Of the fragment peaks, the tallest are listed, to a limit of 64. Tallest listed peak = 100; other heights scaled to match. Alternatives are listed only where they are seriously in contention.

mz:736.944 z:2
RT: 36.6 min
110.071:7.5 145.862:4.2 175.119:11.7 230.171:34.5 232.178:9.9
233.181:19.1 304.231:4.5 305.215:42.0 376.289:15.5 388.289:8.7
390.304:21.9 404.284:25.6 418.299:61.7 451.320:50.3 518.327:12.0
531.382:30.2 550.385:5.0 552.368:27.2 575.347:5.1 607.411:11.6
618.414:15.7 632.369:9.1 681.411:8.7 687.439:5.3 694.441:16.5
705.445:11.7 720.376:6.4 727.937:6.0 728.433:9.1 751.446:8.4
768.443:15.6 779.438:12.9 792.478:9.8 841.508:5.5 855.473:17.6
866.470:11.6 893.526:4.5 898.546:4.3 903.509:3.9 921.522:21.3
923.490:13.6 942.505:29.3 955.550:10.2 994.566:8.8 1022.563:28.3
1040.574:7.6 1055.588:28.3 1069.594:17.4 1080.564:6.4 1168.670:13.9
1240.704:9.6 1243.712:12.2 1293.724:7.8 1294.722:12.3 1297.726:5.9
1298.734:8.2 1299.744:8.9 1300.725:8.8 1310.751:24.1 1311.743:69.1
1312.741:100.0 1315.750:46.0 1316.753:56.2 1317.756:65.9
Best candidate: [+304.2071]-VNGGFSGVK[+304.2071] - 90%
Calculated mass: 1471.8644 Da; From protein: Mannosyl-oligosaccharide 1,2-alpha-mannosidase IB (MAN1A2, O60476); Residues: 567-575
Fragment annotation: 451.320 (y1) | 550.385 (y2) | 607.411 (y3) | 694.441 (y4) | 841.508 (y5) | 955.550 (y7) | 1069.594 (y8) | 404.284 (b1) | 518.327 (b2) | 575.347 (b3) | 632.369 (b4) | 779.438 (b5) | 866.470 (b6) | 923.490 (b7) | 1022.563 (b8) | 376.289 (a1) | 751.446 (a5) | 994.566 (a8) | 727.937 (precursor-H2O²⁺) | 728.433 (precursor-NH3²⁺) | 305.215 (intact tag)
Probable co-eluting peptide: [+304.2071]-LLSSSETK[+304.2071], charge 2, m/z 736.94; its peaks: 531.382 (b2) | 552.368 (y2) | 618.414 (b3) | 681.411 (y3) | 705.445 (b4) | 768.443 (y4) | 792.478 (b5) | 855.473 (y5) | 921.522 (b6) | 942.505 (y6) | 1055.588 (y7)

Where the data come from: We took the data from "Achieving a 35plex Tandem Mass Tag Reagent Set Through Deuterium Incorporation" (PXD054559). Sample: Homo sapiens. Sample details: material: cells. Proteolytic enzyme: trypsin. Precursor fragmentation: HCD.